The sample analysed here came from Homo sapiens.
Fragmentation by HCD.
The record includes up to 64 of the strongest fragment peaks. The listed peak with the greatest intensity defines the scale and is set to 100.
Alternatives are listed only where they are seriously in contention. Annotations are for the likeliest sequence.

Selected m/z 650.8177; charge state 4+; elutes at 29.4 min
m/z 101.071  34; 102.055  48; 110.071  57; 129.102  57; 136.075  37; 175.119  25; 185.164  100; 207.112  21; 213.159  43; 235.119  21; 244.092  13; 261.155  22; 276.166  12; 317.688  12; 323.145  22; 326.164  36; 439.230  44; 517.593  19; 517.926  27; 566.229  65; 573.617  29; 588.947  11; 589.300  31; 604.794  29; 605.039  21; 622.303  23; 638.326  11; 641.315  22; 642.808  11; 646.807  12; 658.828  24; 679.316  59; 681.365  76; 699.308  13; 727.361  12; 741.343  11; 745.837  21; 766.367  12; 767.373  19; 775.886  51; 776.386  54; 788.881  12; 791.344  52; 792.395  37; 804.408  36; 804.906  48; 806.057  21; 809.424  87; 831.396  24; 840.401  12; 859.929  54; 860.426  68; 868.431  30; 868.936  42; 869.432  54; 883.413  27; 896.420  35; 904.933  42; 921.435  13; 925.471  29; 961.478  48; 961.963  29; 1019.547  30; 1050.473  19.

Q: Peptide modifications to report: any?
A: Yes. To be listed: carbamidomethylation on C13 and deamidation on Q16.

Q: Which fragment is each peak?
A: 658.828 = y10++, 727.361 = y11++ +H, 775.886 = y12++ +P, 517.593 = y12+++, 840.401 = y13++ +E, 904.933 = y14++ +E, 961.478 = y15++ +L, 641.315 = y15+++, 323.145 = b3 +NAH, 566.229 = b5 +NE, 679.316 = b6 +I, 792.395 = b7 +L, 921.435 = b8 +E, 1050.473 = b9 +E, 642.808 = b11++ +PH, 791.344 = b13++ +HC[Carbamidomethyl], 896.420 = b15++ +PL, 767.373 = y12-NH3++, 831.396 = y13-H2O++, 102.055 = Imm-E, 110.071 = Imm-H, 136.075 = Imm-Y, 517.926 = y12+++ 13C, 776.386 = y12++ 13C

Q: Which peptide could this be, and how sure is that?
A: NAHNEILEEPHHC[Carbamidomethyl]PLQ[Deamidated]KYTRL (90%)

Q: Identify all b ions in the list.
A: b3, b5, b6, b7, b8, b9, b11, b13 and b15.

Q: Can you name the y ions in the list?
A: y10, y11, y12, y13, y14 and y15.

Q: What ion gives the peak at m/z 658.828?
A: m/z 658.828 represents y10++, namely the last 10 residues (HCPLQKYTRL), charge 2+.